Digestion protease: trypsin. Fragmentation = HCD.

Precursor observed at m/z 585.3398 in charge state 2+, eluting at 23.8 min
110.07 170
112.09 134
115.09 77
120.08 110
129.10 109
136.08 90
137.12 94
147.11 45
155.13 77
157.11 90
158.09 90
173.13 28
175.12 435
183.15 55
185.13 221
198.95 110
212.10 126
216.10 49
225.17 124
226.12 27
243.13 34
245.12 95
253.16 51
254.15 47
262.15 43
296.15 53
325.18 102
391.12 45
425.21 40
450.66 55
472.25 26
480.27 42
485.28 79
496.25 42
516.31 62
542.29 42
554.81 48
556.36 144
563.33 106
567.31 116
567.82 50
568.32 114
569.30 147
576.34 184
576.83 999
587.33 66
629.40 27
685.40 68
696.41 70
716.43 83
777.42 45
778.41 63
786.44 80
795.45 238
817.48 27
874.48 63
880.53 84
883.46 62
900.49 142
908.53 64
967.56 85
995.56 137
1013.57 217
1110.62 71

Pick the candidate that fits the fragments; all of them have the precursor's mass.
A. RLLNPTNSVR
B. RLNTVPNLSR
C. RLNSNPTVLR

(B)

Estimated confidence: 99%
Annotated peaks: [(112.09, "imm R-NH3"), (157.11, "y(1)-H2O"), (158.09, "y(1)-NH3"), (175.12, "y(1)"), (212.10, "int(PN)"), (216.10, "int(NT)"), (245.12, "y(2)-NH3"), (253.16, "b(2)-NH3"), (262.15, "y(2)"), (325.18, "int(PNL)"), (472.25, "y(4)-NH3"), (485.28, "b(4)"), (568.32, "y(5)-H2O"), (569.30, "y(5)-NH3"), (576.34, "precursor-H2O^2+"), (576.83, "precursor-NH3^2+"), (685.40, "y(6)"), (778.41, "b(7)-NH3"), (786.44, "y(7)"), (795.45, "b(7)"), (880.53, "a(8)"), (883.46, "y(8)-NH3"), (900.49, "y(8)"), (908.53, "b(8)"), (967.56, "a(9)"), (995.56, "b(9)"), (1013.57, "y(9)")]